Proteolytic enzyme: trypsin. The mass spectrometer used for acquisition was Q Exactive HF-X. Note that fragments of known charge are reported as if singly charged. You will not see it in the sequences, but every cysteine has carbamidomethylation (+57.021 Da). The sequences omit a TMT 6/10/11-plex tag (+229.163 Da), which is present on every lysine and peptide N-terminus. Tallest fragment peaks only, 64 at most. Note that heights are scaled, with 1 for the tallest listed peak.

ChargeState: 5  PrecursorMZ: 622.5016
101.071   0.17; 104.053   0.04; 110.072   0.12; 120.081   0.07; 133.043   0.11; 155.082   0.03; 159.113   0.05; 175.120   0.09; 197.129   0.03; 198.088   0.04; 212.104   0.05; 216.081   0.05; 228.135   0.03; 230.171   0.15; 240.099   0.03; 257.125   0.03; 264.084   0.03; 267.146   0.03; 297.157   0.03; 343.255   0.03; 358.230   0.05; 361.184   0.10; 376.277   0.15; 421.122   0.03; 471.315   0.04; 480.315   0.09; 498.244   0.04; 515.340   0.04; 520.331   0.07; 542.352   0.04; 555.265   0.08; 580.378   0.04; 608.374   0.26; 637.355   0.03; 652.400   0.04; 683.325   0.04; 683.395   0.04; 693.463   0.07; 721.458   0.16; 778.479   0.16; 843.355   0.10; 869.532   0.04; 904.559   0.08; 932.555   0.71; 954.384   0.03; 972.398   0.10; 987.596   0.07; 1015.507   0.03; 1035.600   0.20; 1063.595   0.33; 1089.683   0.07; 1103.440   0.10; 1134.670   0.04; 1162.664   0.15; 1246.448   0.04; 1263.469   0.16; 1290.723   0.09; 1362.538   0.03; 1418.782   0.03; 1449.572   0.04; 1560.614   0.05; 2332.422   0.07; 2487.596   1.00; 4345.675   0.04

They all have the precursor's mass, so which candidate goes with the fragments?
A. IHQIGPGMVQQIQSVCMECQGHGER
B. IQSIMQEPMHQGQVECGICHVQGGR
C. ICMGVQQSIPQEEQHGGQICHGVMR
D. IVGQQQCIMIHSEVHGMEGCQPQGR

It is A, IHQIGPGMVQQIQSVCMECQGHGER.

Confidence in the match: 99%
Explained peaks:
175.120 y_1
361.184 y_3
498.244 y_4
555.265 y_5
683.325 y_6
843.355 y_7
972.398 y_8
1103.440 y_9
1263.469 y_10
1362.538 y_11
1449.572 y_12
343.255 b_1
480.315 b_2
608.374 b_3
721.458 b_4
778.479 b_5
932.555 b_7
1063.595 b_8
1162.664 b_9
1290.723 b_10
1418.782 b_11
954.384 y_8-H2O
1246.448 y_10-NH3
1560.614 y_13-NH3
637.355 b_10-NH3^2
580.378 a_3
693.463 a_4
904.559 a_7
1035.600 a_8
1134.670 a_9
155.082 int GP
212.104 int GPG
228.135 int VQ
257.125 int QQ
421.122 int CME
101.071 imm Q
104.053 imm M
110.072 imm H
133.043 imm C(cam)
230.171 intact tag